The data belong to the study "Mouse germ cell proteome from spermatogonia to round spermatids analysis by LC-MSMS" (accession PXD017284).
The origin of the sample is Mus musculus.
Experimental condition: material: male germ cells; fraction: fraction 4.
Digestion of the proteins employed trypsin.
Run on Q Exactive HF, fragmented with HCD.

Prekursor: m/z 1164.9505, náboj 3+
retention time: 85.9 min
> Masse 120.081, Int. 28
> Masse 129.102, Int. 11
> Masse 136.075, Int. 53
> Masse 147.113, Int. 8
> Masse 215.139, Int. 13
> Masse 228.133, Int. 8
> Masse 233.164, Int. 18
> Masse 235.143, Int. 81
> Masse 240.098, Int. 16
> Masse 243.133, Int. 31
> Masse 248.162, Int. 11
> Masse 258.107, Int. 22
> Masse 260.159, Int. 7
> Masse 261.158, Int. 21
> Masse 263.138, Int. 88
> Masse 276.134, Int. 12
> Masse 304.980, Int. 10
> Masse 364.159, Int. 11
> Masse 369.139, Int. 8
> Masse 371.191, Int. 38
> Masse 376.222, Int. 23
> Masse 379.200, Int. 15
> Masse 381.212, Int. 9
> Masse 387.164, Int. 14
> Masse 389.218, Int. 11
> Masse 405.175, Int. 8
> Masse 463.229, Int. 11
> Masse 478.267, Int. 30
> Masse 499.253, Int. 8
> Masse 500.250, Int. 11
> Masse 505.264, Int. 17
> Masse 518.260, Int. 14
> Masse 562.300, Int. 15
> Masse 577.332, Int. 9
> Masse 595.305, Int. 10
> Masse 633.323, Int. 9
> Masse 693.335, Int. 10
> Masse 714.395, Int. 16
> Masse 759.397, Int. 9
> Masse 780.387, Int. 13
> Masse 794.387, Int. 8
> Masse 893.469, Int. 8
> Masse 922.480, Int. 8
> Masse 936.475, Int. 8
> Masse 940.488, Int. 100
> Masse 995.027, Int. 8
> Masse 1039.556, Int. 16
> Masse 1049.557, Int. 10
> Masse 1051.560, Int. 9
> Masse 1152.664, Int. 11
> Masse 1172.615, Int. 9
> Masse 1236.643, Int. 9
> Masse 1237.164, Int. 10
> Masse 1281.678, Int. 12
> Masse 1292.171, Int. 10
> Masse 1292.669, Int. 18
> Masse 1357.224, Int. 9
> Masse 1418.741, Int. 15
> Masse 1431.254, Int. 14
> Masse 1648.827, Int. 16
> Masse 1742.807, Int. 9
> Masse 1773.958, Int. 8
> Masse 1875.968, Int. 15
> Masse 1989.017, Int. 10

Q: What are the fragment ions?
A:
m/z 147.11: y1+
m/z 248.16: y2+
m/z 379.20: y3+
m/z 478.27: y4+
m/z 577.33: y5+
m/z 714.40: y6+
m/z 940.49: y8+
m/z 1039.56: y9+
m/z 1281.68: y11+
m/z 1418.74: y12+
m/z 1648.83: y14+
m/z 1875.97: y16+
m/z 1989.02: y17+
m/z 995.03: y17++
m/z 1051.56: y18++
m/z 1172.62: y20++
m/z 1236.64: y21++
m/z 1357.22: y23++
m/z 263.14: b2+
m/z 376.22: b3+
m/z 505.26: b4+
m/z 633.32: b5+
m/z 780.39: b6+
m/z 893.47: b7+
m/z 129.10: y1-H2O+
m/z 922.48: y8-H2O+
m/z 1292.17: y22-NH3++
m/z 235.14: a2+
m/z 215.14: int(IT)
m/z 228.13: int(IN)
m/z 233.16: int(FL-CO)
m/z 240.10: int(EQ-H2O)
m/z 243.13: int(LE)
m/z 258.11: int(EQ)
m/z 261.16: int(FL)
m/z 276.13: int(QF)
m/z 364.16: int(PEH)
m/z 371.19: int(LEQ)
m/z 387.16: int(EQF-H2O)
m/z 389.22: int(QFL)
m/z 405.18: int(EQF)
m/z 463.23: int(VPEH)
m/z 499.25: int(LQQE)
m/z 518.26: int(LEQF)
m/z 562.30: int(PEHVV)
m/z 693.34: int(PEHVVM)
m/z 120.08: immonium F
m/z 136.08: immonium Y
m/z 1292.67: y22-NH3++ isotope

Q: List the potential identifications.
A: YVLEQFLQQELLINITEHELVPEHVVMTK
Confidence: 99%

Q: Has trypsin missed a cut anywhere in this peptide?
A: None.

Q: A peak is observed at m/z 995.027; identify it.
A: Identity of m/z 995.027: y17++ - the last 17 residues (INITEHELVPEHVVMTK), charge 2+.